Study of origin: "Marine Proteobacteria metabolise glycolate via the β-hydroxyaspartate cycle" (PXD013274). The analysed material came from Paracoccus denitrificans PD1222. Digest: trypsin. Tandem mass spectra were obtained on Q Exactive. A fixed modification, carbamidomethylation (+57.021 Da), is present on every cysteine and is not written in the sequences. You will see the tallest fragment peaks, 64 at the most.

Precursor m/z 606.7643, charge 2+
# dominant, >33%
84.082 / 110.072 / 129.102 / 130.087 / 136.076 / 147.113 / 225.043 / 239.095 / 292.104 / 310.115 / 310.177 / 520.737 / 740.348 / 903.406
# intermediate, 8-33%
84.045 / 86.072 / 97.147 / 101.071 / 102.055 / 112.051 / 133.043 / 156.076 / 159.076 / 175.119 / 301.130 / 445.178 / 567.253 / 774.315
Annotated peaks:
147.113 y1 +K
310.177 y2 +Y
740.348 y6
903.406 y7 +Y
520.737 y8(2+) +H
310.115 b3 +GDH
129.102 y1-H2O
130.087 y1-NH3
292.104 b3-H2O
301.130 int(HY)
84.045 imm(E-H2O)
84.082 imm(K-NH3)
102.055 imm(E)
110.072 imm(H)
136.076 imm(Y)
Peptide: GDHYTAEEYK
Confidence: 99%
Calculated mass: 1211.5095 Da
Mass error: +3.8 ppm
Intensity explained: 80%
Backbone bonds with an ion: 5 of 9
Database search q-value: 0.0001
From protein: YjbH domain-containing protein (Pden_4134, A1B9K4)
Location: 495-504
Residues whose order the peaks leave open: G1-D2, T5-E8